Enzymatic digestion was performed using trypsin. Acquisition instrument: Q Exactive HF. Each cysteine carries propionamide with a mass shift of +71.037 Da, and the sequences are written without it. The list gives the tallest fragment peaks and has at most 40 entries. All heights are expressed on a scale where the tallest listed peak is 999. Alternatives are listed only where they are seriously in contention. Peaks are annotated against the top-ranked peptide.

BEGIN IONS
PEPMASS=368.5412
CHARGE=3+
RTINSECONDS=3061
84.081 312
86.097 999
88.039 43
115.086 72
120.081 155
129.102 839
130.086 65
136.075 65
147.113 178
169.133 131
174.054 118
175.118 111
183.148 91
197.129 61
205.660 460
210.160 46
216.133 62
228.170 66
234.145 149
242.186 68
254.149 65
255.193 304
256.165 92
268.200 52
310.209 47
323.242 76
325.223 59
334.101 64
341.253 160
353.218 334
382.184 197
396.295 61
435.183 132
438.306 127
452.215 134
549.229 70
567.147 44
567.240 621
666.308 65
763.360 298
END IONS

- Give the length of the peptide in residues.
  9 amino acid residues.

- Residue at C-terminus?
  Lysine [K].

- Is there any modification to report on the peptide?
  Yes. Present: dioxidation on W7.

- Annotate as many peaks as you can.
  y1 +K = 147.11; y2 +S = 234.15; y3 +W(diox) = 452.22; y4 +D = 567.24; y5 +V = 666.31; y6 +P = 763.36; y6^2 = 382.18; b2 +IK = 242.19; b3 +V = 341.25; b4 +P = 438.31; y1-18 = 129.10; y1-17 = 130.09; y2-18 = 216.13; y3-17 = 435.18; y4-18 = 549.23; b3-18 = 323.24; internal VP-28 = 169.13; internal VP = 197.13; internal KV = 228.17; internal KVP = 325.22; internal DW(diox) = 334.10; imm(K-17) = 84.08; imm(L/I) = 86.10; imm(D) = 88.04

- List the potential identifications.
    IKVPVDW(diox)SK | highly likely, 90%

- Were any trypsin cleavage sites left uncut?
  1: after K2.

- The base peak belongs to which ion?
  The m/z 86.097 peak is imm(L/I), meaning the immonium ion of leucine or isoleucine.

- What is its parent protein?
  Plastin-3 (PLS3, A7E3Q8), residues 436 to 444.